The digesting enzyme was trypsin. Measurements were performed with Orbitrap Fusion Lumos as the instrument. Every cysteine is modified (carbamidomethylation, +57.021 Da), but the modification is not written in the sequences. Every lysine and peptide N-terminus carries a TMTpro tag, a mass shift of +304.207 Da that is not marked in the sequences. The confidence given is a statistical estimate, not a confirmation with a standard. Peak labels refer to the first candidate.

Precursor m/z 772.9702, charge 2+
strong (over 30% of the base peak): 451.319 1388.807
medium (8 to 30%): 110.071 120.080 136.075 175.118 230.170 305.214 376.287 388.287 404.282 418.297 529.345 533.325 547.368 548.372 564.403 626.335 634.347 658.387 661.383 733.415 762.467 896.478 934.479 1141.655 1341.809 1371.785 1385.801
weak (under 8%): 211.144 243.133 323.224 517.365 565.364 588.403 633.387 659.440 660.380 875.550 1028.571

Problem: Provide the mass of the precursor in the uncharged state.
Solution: 1543.926 Da, found by subtracting 1.00728 from the m/z and multiplying the difference by 2.

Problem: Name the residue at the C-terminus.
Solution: R, arginine.

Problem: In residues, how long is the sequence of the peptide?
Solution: Number of residues: 12.

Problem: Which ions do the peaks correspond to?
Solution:
- y1, 175.118
- y5, 529.345
- y6, 658.387
- y10, 1028.571
- y11, 1141.655
- b1, 404.282
- b2, 517.365
- b3, 588.403
- b4, 659.440
- a1, 376.287
- intact tag, 305.214

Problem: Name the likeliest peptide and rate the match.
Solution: VLAALDELGLAR
Confidence: 0.99

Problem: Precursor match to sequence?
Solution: The m/z should be 772.9702 in theory, so the error is 0.0 ppm.

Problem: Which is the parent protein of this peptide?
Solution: Steryl-sulfatase (Sts, P50427), residues 330 to 341.

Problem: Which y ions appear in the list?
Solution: y1, y5, y6, y10 and y11.